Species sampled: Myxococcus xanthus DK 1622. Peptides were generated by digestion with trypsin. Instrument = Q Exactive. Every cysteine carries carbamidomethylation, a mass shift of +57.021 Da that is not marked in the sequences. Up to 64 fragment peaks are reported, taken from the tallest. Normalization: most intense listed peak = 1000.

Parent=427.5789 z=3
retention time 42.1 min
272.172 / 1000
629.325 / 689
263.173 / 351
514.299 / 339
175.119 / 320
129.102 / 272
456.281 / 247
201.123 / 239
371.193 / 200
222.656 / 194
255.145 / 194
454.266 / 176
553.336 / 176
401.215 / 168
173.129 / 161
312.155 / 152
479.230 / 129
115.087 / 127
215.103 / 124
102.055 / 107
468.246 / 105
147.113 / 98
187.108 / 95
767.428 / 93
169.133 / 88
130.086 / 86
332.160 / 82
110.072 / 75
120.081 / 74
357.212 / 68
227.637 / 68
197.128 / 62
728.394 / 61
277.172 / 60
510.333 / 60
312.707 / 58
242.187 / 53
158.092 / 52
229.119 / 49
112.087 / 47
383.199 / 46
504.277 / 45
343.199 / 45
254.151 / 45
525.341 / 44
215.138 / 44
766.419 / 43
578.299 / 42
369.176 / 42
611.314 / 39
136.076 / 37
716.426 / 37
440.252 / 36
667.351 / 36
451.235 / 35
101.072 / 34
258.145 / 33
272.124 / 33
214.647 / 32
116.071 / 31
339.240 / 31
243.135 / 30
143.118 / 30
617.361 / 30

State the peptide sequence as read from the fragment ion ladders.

The precursor at m/z 427.5789 with charge 3+ has a neutral mass of 1279.715 Da.

We read the y series from the C-terminus, starting from water plus a proton (19.018):
y1 175.119: +156.101 = R
y2 272.172: +97.053 = P
y3 401.215: +129.043 = E
y4 514.299: +113.084 = L/I
y5 629.325: +115.026 = D
y6 728.394: +99.069 = V
Gap between the last y ion and the whole peptide (MH+): 552.33 = an unresolved gap

b series, N-terminal residue first, counted from a proton (1.007):
b2 242.187: +241.180 = a mass that would fit K + L/I
b3 357.212: +115.025 = D
b4 456.281: +99.069 = V
b5 553.336: +97.055 = P
b7 767.428: +214.092 = a mass that would fit D + V

Reading, N- to C-terminus: {241.180}DVPVDLEPR (unresolved stretches are given as masses). Mass does not tell L from I, so L stands for either.

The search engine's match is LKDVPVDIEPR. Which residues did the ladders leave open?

- LK: calculated 241.179, observed 241.180
Whole peptide: calculated 1279.714 Da, measured 1279.715.

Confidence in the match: 99%
Explained peaks:
- 102.055: immonium E
- 112.087: immonium R-NH3
- 158.092: y1-NH3
- 169.133: internal-VP-CO
- 175.119: y1
- 187.108: internal-DV-CO
- 197.128: internal-VP
- 201.123: internal-DI-CO
- 215.103: internal-DV
- 215.138: internal-IE-CO
- 229.119: internal-DI
- 242.187: b2
- 243.135: internal-IE
- 255.145: y2-NH3
- 272.172: y2
- 277.172: b5++
- 312.155: internal-DVP
- 343.199: internal-KDV
- 357.212: b3
- 401.215: y3
- 440.252: internal-KDVP
- 456.281: b4
- 514.299: y4
- 525.341: a5
- 553.336: b5
- 611.314: y5-H2O
- 629.325: y5
- 728.394: y6
- 767.428: b7